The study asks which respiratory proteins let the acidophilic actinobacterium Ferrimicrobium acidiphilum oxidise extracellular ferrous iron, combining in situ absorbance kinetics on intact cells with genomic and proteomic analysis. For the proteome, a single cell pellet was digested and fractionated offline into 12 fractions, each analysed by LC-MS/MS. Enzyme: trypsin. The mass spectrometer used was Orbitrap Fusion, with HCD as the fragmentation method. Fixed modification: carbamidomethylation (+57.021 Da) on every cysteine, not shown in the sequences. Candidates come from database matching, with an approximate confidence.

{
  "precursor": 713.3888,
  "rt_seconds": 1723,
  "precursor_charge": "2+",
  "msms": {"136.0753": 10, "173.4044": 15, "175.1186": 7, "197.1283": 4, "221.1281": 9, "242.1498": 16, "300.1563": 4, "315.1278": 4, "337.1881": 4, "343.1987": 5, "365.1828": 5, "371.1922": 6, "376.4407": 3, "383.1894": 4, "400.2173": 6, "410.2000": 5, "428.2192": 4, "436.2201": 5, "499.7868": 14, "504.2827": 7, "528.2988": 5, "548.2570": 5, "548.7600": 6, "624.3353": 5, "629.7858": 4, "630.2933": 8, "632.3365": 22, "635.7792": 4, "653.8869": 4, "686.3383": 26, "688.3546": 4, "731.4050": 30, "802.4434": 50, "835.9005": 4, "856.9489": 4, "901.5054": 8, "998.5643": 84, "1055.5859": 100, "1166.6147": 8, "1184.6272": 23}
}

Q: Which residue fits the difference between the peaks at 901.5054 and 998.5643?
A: Measured gap 97.0589 versus residue mass 97.0528: a match to proline (P).

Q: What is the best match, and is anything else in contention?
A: AGLEGPVAVQTVER 0.99

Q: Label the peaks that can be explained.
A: 175.1186 = y1, 504.2827 = y4, 632.3365 = y5, 731.4050 = y6, 802.4434 = y7, 901.5054 = y8, 998.5643 = y9, 499.7868 = y9 2+, 1055.5859 = y10, 528.2988 = y10 2+, 1184.6272 = y11, 242.1498 = b3, 371.1922 = b4, 624.3353 = b7, 1166.6147 = y11-H2O, 410.2000 = b5-H2O, 343.1987 = a4, 197.1283 = int(PV), 300.1563 = int(GLE), 400.2173 = int(AVQT)